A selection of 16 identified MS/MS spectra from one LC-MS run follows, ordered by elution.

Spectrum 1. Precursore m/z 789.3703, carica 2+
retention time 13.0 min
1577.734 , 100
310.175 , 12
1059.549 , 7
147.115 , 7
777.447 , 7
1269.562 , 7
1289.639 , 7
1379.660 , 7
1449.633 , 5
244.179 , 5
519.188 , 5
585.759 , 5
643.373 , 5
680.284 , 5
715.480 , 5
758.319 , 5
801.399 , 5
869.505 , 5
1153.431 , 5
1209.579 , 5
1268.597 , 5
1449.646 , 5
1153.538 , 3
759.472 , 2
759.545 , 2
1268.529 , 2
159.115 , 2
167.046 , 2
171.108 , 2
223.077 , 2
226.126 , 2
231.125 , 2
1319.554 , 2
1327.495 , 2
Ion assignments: 147.115 -> y_1 +K, 310.175 -> y_2 +Y, 1059.549 -> y_8, 1449.633 -> y_11 +C[+57.0215]DD, 519.188 -> b_4, 1153.538 -> b_9, 1577.734 -> prec
First choice: KC[+57.0215]DDKIMYVDYK
Confidence: good
Alternative assignments: none
Mass error: -0.3 ppm | Bonds covered: 5 of 11 | Order not shown by the fragments: C2-D4, K5-V9

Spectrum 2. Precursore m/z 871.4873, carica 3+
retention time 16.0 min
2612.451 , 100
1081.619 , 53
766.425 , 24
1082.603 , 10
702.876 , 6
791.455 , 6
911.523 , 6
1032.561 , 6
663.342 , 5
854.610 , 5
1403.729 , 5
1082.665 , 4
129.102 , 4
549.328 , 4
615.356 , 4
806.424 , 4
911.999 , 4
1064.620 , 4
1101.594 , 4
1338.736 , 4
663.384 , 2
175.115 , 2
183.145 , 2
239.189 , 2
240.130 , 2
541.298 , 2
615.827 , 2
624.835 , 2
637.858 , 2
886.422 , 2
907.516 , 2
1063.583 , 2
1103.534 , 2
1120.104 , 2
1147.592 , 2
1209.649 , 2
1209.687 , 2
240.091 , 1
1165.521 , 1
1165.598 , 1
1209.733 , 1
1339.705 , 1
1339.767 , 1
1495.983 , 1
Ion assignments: 175.115 -> y_1 +R, 615.356 -> y_5, 1081.619 -> y_10, 541.298 -> y_10^2+, 1209.687 -> y_11 +K, 1338.736 -> y_12 +E, 806.424 -> y_14^2+ +C[+57.0215]L, 1032.561 -> y_18^2+, 663.342 -> b_6, 791.455 -> b_7 +K, 637.858 -> b_11^2+, 1403.729 -> b_12 +E, 766.425 -> b_13^2+ +K, 1120.104 -> b_20^2+
First choice: LAVQHNKPIC[+57.0215]LEKPIAANLQQAR
Confidence: good
Alternative assignments: none
Mass error: +0.8 ppm | Bonds covered: 10 of 22 | Order not shown by the fragments: L1-H5, P8-I9, C10-L11, P14-N18, L19-Q20, Q21-A22

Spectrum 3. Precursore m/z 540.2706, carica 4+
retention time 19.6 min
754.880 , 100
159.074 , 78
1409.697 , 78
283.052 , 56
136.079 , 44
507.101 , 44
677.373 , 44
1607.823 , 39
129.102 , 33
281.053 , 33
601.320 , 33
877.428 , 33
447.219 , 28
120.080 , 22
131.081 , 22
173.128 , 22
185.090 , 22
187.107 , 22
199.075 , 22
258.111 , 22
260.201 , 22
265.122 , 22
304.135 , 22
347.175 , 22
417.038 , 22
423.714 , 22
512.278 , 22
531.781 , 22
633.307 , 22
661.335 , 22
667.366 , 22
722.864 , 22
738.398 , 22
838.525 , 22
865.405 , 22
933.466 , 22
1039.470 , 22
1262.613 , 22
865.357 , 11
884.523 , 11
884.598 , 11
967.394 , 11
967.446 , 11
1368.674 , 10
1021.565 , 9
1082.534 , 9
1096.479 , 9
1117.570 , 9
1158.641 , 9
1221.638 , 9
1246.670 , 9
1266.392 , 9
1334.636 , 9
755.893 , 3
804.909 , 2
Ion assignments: 877.428 -> y_7, 1262.613 -> y_11, 1409.697 -> y_12 +F, 754.880 -> y_13^2+ +V, 1607.823 -> y_14 +V, 159.074 -> b_2 +SA, 1082.534 -> b_11, 131.081 -> a_2, 258.111 -> int GEA, 120.080 -> immonium F, 136.079 -> immonium Y
First choice: SAAGTYVVFGEAKVDDMNKR
Confidence: good
Alternative assignments: none
Mass error: +0.4 ppm | Bonds covered: 7 of 19 | Order not shown by the fragments: S1-A2, A3-Y6, G10-E11, A12-K13, V14-R20

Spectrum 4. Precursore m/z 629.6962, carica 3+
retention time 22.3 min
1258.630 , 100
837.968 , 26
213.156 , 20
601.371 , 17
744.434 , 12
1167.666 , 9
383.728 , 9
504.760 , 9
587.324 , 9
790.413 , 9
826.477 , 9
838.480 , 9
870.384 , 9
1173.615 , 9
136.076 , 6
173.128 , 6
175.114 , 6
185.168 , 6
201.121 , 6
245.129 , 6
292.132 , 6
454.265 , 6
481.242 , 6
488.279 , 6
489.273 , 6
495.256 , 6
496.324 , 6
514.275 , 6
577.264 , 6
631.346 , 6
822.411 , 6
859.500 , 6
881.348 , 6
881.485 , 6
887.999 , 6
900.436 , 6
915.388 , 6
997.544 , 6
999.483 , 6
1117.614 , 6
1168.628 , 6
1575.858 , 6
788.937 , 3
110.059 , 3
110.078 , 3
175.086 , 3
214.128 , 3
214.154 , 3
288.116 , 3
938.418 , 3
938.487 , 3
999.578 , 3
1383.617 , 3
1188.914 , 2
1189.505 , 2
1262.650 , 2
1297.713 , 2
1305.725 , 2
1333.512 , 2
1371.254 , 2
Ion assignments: 488.279 -> y_4, 601.371 -> y_5 +L, 1167.666 -> y_11, 1575.858 -> y_15, 837.968 -> y_16^2+ +V, 213.156 -> b_2 +IV, 1173.615 -> b_12, 587.324 -> b_12^2+, 185.168 -> a_2
First choice: IVVATVHGPANNILLAER
Confidence: good
Alternative assignments: none
Mass error: -3.7 ppm | Bonds covered: 6 of 17 | Order not shown by the fragments: I1-V2, A4-H7, G8-N12, L15-R18

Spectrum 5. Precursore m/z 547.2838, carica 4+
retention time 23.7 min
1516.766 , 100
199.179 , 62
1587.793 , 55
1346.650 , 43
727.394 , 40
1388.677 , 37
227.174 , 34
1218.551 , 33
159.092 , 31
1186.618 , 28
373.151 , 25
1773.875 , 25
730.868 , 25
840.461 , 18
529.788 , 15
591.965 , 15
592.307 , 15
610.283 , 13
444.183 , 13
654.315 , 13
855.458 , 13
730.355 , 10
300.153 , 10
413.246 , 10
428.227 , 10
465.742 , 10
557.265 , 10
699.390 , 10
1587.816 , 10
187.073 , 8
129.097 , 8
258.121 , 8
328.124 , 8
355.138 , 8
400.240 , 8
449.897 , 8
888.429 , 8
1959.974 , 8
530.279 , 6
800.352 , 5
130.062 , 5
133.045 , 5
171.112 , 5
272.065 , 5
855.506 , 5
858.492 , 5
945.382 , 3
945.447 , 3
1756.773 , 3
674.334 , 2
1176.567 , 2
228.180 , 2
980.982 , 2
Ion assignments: 529.788 -> y_9^2+, 1186.618 -> y_10 +Q, 1346.650 -> y_11 +C[+57.0215], 1516.766 -> y_13 +GL, 1587.793 -> y_14 +A, 1773.875 -> y_15 +W, 591.965 -> y_15^3+, 1959.974 -> y_17 +GE, 227.174 -> b_2 +LL, 413.246 -> b_4 +GE, 840.461 -> b_8, 199.179 -> a_2, 171.112 -> int LG, 187.073 -> int GE, 258.121 -> int WA, 300.153 -> int LGE, 355.138 -> int GEW-H2O, 373.151 -> int GEW, 428.227 -> int WAGL, 159.092 -> immonium W
First choice: LLGEWAGLC[+57.0215]QLDREGNARK
Confidence: good
Alternative assignments: none
Mass error: -0.1 ppm | Bonds covered: 7 of 18 | Order not shown by the fragments: G3-E4, G7-L8, L11-K19

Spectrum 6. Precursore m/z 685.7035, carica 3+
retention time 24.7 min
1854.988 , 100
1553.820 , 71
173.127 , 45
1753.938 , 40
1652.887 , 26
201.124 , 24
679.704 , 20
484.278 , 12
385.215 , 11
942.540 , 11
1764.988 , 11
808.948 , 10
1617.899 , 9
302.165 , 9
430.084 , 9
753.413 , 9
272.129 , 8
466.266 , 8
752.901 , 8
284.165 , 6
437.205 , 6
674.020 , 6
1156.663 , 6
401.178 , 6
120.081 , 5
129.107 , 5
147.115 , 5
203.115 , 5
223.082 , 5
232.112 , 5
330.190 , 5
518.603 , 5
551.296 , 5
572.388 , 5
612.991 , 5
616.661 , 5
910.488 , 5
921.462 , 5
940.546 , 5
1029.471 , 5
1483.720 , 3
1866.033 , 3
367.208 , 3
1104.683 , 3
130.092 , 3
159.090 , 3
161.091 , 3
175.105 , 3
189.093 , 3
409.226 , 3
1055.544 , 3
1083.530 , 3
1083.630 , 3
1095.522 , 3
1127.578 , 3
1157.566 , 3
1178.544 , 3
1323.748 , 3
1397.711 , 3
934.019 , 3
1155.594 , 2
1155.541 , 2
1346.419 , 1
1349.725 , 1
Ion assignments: 1553.820 -> y_12, 1652.887 -> y_13 +V, 1753.938 -> y_14 +T, 1854.988 -> y_15 +T, 201.124 -> b_2 +SL, 1483.720 -> b_13, 1349.725 -> y_11-H2O, 284.165 -> b_3-H2O, 484.278 -> b_5-H2O, 173.127 -> a_2, 679.704 -> prec-H2O^3+, 159.090 -> immonium W
First choice: SLTTVWAEHLSEEIKRR
Confidence: good
Alternative assignments: none
Mass error: -1.1 ppm | Bonds covered: 5 of 16 | Order not shown by the fragments: S1-L2, W6-E13, I14-R17

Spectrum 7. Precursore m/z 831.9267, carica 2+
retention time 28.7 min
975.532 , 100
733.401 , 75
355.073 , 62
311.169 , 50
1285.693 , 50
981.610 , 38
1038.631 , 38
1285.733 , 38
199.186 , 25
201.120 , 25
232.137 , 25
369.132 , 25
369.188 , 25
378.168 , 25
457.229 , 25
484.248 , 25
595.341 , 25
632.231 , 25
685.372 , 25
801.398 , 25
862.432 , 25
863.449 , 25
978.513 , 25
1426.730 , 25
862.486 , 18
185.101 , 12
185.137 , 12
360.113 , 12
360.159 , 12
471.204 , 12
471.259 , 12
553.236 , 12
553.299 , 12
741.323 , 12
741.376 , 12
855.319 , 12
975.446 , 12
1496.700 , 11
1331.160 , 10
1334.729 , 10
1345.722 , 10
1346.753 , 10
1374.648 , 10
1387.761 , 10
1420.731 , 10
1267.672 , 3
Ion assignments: 232.137 -> y_2 +GR, 733.401 -> y_7, 862.432 -> y_8 +E, 975.532 -> y_9 +I, 1285.693 -> y_12 +PNV, 378.168 -> b_3 +EFT, 801.398 -> b_7, 1267.672 -> y_12-H2O, 685.372 -> y_13-NH3^2+, 360.159 -> b_3-H2O, 553.299 -> int PNVIE
First choice: EFTPNVIEPSFGIGR
Confidence: good
Alternative assignments: none
Mass error: -1.5 ppm | Bonds covered: 5 of 14 | Order not shown by the fragments: E1-T3, P4-V6, P9-I13, G14-R15

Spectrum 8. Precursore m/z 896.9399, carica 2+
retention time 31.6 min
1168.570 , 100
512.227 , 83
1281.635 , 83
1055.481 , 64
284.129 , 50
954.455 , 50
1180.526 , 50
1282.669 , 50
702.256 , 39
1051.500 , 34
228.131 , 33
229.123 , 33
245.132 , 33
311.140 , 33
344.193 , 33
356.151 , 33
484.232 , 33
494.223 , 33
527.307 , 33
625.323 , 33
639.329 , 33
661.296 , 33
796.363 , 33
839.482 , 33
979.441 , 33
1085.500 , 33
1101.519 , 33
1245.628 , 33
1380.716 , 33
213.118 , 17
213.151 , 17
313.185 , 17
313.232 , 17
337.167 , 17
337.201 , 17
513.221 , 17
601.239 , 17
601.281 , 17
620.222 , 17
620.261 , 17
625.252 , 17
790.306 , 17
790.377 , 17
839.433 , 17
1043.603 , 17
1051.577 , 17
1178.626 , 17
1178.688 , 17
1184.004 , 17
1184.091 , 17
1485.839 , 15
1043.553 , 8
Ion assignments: 796.363 -> y_6, 1055.481 -> y_9 +TGT, 1168.570 -> y_10 +L, 1281.635 -> y_11 +I, 1380.716 -> y_12 +V, 284.129 -> b_3 +GPE, 512.227 -> b_5 +EV, 625.323 -> b_6 +I, 494.223 -> b_5-H2O
First choice: GPEEVILTGTFDNWSK
Confidence: good
Alternative assignments: none
Mass error: -1.5 ppm | Bonds covered: 6 of 15 | Order not shown by the fragments: G1-E3, T8-T10, F11-K16

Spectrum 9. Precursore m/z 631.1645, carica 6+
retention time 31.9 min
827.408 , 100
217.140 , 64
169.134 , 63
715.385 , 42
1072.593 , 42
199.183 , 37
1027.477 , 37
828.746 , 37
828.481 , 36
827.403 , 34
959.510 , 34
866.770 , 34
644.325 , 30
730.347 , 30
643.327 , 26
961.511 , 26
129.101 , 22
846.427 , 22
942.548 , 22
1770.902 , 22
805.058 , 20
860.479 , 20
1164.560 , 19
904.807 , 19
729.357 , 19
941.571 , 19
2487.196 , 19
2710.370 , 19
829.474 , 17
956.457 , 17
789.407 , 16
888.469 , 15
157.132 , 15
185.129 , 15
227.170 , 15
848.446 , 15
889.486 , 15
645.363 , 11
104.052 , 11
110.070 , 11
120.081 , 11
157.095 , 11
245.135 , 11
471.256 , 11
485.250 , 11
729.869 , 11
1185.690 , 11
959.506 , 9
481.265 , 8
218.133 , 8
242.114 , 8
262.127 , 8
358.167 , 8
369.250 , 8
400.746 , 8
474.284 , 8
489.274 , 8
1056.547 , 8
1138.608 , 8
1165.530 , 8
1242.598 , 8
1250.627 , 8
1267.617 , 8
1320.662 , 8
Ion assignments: 485.250 -> y_3 +FYR, 643.327 -> y_5 +GT, 730.347 -> y_6 +S, 827.403 -> y_7 +P, 956.457 -> y_8 +E, 1027.477 -> y_9 +A, 1164.560 -> y_10 +H, 805.058 -> y_21^3+, 1242.598 -> y_22^2+ +A, 828.746 -> y_22^3+, 2710.370 -> y_24 +LI, 245.135 -> b_2 +LM, 789.407 -> b_7, 888.469 -> b_8 +V, 959.510 -> b_9 +A, 1072.593 -> b_10 +L, 1185.690 -> b_11 +L, 471.256 -> b_9-H2O^2+, 217.140 -> a_2, 860.479 -> a_8, 242.114 -> int PSG, 104.052 -> immonium M, 110.070 -> immonium H, 120.081 -> immonium F
First choice: LMSRPFGVALLIAGFDKDKGPQLYHAEPSGTFYR
Confidence: good
Alternative assignments: none
Mass error: -0.4 ppm | Bonds covered: 15 of 33 | Order not shown by the fragments: L1-M2, S3-G7, G14-Y24, G30-T31, F32-R34

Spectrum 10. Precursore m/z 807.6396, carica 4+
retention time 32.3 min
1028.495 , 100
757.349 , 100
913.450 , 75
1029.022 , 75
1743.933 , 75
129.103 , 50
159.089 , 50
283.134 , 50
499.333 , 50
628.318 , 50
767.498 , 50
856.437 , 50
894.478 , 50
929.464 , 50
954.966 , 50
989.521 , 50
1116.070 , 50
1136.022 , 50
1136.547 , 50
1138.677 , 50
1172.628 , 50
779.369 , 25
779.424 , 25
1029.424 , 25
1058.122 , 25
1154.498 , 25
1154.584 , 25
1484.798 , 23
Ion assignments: 913.450 -> y_7, 954.966 -> y_15^2+, 1028.495 -> y_16^2+ +F, 1136.022 -> y_18^2+ +SQ, 628.318 -> b_6, 757.349 -> b_7 +E, 856.437 -> b_8 +V, 129.103 -> y_1-H2O
First choice: DGKPVMEVTSQFLYRGEYVDFENTFQK
Confidence: good
Alternative assignments: none
Mass error: +0.4 ppm | Bonds covered: 7 of 26 | Order not shown by the fragments: D1-M6, S10-Q11, L13-D20, F21-K27

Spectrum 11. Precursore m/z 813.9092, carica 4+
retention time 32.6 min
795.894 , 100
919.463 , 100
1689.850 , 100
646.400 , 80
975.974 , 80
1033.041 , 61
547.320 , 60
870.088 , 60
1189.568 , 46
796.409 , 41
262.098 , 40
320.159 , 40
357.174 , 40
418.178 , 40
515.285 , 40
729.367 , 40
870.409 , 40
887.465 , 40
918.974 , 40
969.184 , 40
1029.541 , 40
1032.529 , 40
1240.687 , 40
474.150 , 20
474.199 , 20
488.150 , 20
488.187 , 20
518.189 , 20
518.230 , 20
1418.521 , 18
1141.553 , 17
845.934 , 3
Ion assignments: 795.894 -> y_14^2+, 1689.850 -> y_15 +V, 918.974 -> y_16^2+ +F, 975.974 -> y_17^2+ +N, 1032.529 -> y_18^2+ +L, 547.320 -> b_5, 646.400 -> b_6 +V, 1029.541 -> b_10, 1189.568 -> b_11 +C[+57.0215], 729.367 -> y_13-H2O^2+, 320.159 -> int TAF, 474.150 -> int DEND
First choice: KVTAFVPNDGC[+57.0215]LNFVDENDEVLLAGFGRR
Confidence: good
Alternative assignments: none
Mass error: +1.3 ppm | Bonds covered: 8 of 28 | Order not shown by the fragments: K1-F5, P7-G10, D16-R29

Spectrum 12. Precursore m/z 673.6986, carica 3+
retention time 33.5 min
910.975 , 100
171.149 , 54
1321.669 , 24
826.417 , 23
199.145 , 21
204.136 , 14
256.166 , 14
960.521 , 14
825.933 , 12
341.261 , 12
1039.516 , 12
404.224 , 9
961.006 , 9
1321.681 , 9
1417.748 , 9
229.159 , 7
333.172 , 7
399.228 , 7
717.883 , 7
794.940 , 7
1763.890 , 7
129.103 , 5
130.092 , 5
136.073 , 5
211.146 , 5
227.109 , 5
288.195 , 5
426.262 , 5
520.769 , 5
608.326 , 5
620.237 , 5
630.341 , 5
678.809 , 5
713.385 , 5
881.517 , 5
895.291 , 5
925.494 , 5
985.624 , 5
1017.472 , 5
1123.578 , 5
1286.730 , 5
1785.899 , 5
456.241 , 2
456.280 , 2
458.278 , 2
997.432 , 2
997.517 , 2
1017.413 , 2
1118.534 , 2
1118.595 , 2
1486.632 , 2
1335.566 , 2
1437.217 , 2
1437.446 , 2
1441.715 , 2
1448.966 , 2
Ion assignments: 204.136 -> y_2 +GK, 1321.681 -> y_11, 717.883 -> y_12^2+ +L, 825.933 -> y_14^2+ +SE, 1763.890 -> y_15 +L, 910.975 -> y_16^2+ +G, 960.521 -> y_17^2+ +V, 199.145 -> b_2 +VV, 256.166 -> b_3 +G, 456.280 -> b_5 +LS, 129.103 -> y_1-H2O, 1417.748 -> y_12-NH3, 171.149 -> a_2, 211.146 -> int LP
First choice: VVGLSELPKVFELM[+15.9949]EQGK
Confidence: good
Alternative assignments: none
Mass error: -0.9 ppm | Bonds covered: 8 of 17 | Order not shown by the fragments: P8-Q16, G17-K18

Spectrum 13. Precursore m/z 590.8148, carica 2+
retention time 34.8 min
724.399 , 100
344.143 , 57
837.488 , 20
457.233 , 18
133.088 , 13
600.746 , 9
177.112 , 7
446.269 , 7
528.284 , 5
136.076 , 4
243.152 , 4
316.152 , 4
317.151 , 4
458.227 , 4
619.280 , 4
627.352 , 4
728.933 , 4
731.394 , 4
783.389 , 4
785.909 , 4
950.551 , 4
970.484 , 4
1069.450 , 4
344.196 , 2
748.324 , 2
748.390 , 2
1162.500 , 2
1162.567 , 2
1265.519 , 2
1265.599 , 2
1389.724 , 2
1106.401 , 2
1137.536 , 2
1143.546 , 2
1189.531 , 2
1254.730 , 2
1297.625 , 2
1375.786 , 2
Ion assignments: 528.284 -> y_4, 627.352 -> y_5 +V, 724.399 -> y_6 +P, 837.488 -> y_7 +L, 344.143 -> b_3 +DDL, 457.233 -> b_4 +L, 316.152 -> a_3, 344.196 -> int PVF
First choice: DDLLPVFSFK
Confidence: good
Alternative assignments: none
Mass error: -2.1 ppm | Bonds covered: 4 of 9 | Order not shown by the fragments: D1-L3, F7-K10

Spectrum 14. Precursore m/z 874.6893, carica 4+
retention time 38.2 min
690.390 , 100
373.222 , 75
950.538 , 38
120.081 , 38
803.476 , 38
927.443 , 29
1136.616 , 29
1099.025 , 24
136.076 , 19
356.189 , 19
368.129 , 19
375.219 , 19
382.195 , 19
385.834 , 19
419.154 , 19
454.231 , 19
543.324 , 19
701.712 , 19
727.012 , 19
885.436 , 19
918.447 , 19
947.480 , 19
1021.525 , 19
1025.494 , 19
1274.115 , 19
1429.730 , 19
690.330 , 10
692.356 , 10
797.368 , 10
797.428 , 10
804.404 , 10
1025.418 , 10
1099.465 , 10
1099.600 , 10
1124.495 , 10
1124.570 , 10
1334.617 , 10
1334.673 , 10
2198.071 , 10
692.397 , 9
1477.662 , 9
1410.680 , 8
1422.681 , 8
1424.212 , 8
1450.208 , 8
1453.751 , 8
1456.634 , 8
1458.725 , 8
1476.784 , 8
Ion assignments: 373.222 -> y_3 +PTR, 543.324 -> y_5 +GI, 690.390 -> y_6 +F, 803.476 -> y_7 +L, 950.538 -> y_8 +F, 1136.616 -> y_10 +DA, 382.195 -> b_3 +LMH, 1124.570 -> b_10, 1334.673 -> b_12 +PI, 927.443 -> b_17^2+, 1099.025 -> b_20^2+ +LTE, 356.189 -> y_3-NH3, 1410.680 -> y_12-H2O, 918.447 -> b_17-H2O^2+, 1025.494 -> b_19-H2O^2+, 120.081 -> immonium F, 136.076 -> immonium Y
First choice: LMHAPAKPDYPIATMDTLTEYDAFLFGIPTR
Confidence: good
Alternative assignments: none
Mass error: +0.8 ppm | Bonds covered: 11 of 30 | Order not shown by the fragments: L1-H3, A4-Y10, P11-I12, A13-T17, L18-E20, D22-A23, G27-I28, P29-R31

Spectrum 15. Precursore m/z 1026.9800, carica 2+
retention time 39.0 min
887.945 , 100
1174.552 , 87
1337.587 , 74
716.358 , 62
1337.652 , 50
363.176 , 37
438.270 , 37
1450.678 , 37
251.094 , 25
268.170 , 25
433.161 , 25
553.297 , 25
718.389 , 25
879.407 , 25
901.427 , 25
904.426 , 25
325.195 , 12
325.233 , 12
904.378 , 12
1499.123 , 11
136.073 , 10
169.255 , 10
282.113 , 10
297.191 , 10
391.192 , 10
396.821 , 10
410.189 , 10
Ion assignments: 363.176 -> y_3 +MGR, 1174.552 -> y_10, 1337.587 -> y_11 +Y, 1450.678 -> y_12 +I, 887.945 -> y_16^2+, 716.358 -> b_7, 879.407 -> y_16-NH3^2+, 438.270 -> int PGIGI, 136.073 -> immonium Y
First choice: YDPGIGIYGMDFYVVMGR
Confidence: good
Alternative assignments: none
Mass error: -1.5 ppm | Bonds covered: 5 of 17 | Order not shown by the fragments: Y1-D2, P3-G6, G9-V15, M16-R18

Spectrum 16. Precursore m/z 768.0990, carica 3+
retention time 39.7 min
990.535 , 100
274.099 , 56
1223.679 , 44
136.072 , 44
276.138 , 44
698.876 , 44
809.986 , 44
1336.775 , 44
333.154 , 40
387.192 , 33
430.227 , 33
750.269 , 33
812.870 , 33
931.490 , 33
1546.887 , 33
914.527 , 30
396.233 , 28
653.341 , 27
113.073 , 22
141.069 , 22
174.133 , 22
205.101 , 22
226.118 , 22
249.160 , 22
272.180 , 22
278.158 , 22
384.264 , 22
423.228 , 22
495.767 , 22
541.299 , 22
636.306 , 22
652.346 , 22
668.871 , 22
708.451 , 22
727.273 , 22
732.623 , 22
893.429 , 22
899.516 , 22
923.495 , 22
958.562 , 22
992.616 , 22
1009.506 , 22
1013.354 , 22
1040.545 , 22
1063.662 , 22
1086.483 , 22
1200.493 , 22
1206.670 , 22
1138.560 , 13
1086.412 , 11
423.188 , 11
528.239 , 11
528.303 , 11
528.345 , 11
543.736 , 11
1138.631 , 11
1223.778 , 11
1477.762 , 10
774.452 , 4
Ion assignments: 992.616 -> y_9, 1063.662 -> y_10 +A, 1223.679 -> y_11 +C[+57.0215], 1336.775 -> y_12 +L, 1546.887 -> y_14 +PI, 958.562 -> y_18^2+, 274.099 -> b_3 +GTD, 387.192 -> b_4 +L, 1206.670 -> y_11-NH3, 914.527 -> y_17-NH3^2+
First choice: GTDLAQVAPILC[+57.0215]AGITVYKALK
Confidence: good
Alternative assignments: none
Mass error: -0.6 ppm | Bonds covered: 7 of 21 | Order not shown by the fragments: G1-D3, A5-A8, P9-I10, G14-K22

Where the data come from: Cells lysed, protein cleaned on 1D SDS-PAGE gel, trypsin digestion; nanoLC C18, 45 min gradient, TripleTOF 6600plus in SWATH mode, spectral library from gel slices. Recorded for this sample: organism: Schwanniomyces etchellsii; strain: CECT 11406; material: yeast cells. Protease: trypsin. Instrument: TripleTOF 6600+.